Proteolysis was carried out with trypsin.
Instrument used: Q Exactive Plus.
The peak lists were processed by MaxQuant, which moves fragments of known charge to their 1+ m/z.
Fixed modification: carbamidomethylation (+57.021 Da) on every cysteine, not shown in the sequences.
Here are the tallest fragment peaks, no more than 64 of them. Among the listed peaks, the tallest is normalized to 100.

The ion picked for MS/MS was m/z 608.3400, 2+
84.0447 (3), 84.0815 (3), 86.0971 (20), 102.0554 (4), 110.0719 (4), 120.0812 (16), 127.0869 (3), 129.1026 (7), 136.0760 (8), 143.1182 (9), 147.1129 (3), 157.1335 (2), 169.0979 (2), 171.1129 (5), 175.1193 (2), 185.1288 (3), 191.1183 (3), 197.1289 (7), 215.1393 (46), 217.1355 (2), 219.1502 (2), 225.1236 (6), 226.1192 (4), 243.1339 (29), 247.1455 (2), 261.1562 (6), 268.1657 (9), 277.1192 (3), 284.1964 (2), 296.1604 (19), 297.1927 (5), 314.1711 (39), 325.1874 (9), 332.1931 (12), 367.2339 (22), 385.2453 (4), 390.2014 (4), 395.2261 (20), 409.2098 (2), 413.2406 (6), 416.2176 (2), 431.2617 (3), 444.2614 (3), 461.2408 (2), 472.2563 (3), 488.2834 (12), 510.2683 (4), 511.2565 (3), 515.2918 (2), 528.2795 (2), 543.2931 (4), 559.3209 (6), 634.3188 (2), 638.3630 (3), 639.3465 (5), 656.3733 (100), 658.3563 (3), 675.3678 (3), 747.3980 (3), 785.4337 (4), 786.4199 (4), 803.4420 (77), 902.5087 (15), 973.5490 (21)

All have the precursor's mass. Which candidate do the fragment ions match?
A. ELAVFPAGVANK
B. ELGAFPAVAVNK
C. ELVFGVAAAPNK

The answer is A.

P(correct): 99%
Fragment matches:
- 84.0447: imm(E-H2O)
- 84.0815: imm(K-NH3)
- 86.0971: imm(L/I)
- 102.0554: a1+
- 120.0812: imm(F)
- 129.1026: y1-H2O+
- 143.1182: int. AV-CO
- 147.1129: y1+
- 157.1335: int. LA-CO
- 169.0979: int. PA
- 171.1129: int. AV
- 185.1288: int. LA
- 215.1393: a2+
- 219.1502: int. VF-CO
- 225.1236: b2-H2O+
- 226.1192: int. PAG
- 243.1339: b2+
- 247.1455: int. VF
- 261.1562: y2+
- 284.1964: int. LAV
- 296.1604: b3-H2O+
- 314.1711: b3+
- 325.1874: int. PAGV
- 332.1931: y3+
- 385.2453: a4+
- 395.2261: b4-H2O+
- 413.2406: b4+
- 431.2617: y4+
- 488.2834: y5+
- 510.2683: int. PAGVAN
- 559.3209: y6+
- 639.3465: b6-H2O+
- 656.3733: y7+
- 786.4199: y8-NH3+
- 803.4420: y8+
- 902.5087: y9+
- 973.5490: y10+